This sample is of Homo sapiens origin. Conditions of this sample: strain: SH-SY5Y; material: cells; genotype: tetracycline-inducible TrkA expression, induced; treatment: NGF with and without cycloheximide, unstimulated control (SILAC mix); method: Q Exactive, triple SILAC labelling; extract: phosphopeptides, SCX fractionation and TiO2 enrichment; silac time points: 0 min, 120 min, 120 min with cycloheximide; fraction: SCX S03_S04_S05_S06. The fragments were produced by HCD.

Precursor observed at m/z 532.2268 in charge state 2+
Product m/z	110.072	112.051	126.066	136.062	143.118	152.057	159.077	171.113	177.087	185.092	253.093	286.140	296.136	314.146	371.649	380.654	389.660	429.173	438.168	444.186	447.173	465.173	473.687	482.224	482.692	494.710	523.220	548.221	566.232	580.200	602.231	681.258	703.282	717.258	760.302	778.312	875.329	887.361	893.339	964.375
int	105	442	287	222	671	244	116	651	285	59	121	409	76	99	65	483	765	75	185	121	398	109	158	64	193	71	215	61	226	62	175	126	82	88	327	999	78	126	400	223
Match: VADPDHDHTG, 99%
PTMs: none; Elemental formula: C43H62N14O18; Error: +2.3 ppm; Explained intensity: 84%; Bonds covered: 9 of 9; Protein: Mitogen-activated protein kinase 1 (MAPK1, P28482); Position in protein: 173-182; Organism: Homo sapiens; Observed mass: 1062.439 Da; Stretches of unproven order: none
Assigned peaks: 177.087 -> y2, 314.146 -> y3, 429.173 -> y4, 566.232 -> y5, 681.258 -> y6, 778.312 -> y7, 389.660 -> y7^2, 893.339 -> y8, 447.173 -> y8^2, 964.375 -> y9, 482.692 -> y9^2, 171.113 -> b2, 286.140 -> b3, 887.361 -> b8, 444.186 -> b8^2, 494.710 -> b9^2, 159.077 -> y2-H2O, 296.136 -> y3-H2O, 548.221 -> y5-H2O, 760.302 -> y7-H2O, 380.654 -> y7-H2O^2, 875.329 -> y8-H2O, 438.168 -> y8-H2O^2, 473.687 -> y9-H2O^2, 143.118 -> a2, 523.220 -> precursor-H2O^2, 253.093 -> int. DH, 465.173 -> int. DPDH, 602.231 -> int. PDHDH, 703.282 -> int. PDHDHT, 110.072 -> imm(H)